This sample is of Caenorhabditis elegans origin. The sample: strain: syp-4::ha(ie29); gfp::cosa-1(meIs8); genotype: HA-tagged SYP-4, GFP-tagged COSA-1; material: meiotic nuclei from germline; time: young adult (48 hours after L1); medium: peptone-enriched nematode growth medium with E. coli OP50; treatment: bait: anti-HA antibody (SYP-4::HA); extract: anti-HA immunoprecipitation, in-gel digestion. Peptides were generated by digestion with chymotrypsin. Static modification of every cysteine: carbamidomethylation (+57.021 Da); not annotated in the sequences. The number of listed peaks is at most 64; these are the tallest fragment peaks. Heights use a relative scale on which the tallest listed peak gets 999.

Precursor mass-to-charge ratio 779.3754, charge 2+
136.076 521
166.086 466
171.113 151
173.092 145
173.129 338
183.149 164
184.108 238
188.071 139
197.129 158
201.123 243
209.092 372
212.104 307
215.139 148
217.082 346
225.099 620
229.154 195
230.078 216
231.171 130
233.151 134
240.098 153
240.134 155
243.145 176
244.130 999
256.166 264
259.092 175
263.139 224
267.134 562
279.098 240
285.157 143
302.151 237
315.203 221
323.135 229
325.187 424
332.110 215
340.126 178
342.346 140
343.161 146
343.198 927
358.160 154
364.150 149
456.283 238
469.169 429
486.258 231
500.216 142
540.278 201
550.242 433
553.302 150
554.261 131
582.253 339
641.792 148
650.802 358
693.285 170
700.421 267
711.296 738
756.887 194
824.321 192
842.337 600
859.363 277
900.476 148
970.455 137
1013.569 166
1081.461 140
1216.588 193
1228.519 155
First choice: HSDEIEMKEEVVL (0.99)
Elemental formula: C66H108N16O25S
Calculated mass: 1556.7392 Da
Mass error: -1.9 ppm
Share of listed intensity explained: 28%
Bonds covered: 9 of 12
From protein: DNA-directed RNA polymerases I and III subunit RPAC1 (rpac-40, Q9UAY9)
Protein positions: 15-27
Species: Caenorhabditis elegans
Neutral mass: 1556.736 Da
Explained peaks: 225.10 is b2, 231.17 is y2, 332.11 is internal SDE, 340.13 is b3, 358.16 is internal DEI, 469.17 is b4, 486.26 is internal KEEV, 550.24 is b9^2, 554.26 is a5, 582.25 is b5, 693.29 is b6-H2O, 711.30 is b6, 824.32 is b7-H2O, 842.34 is b7, 1081.46 is b9-H2O, 1228.52 is b10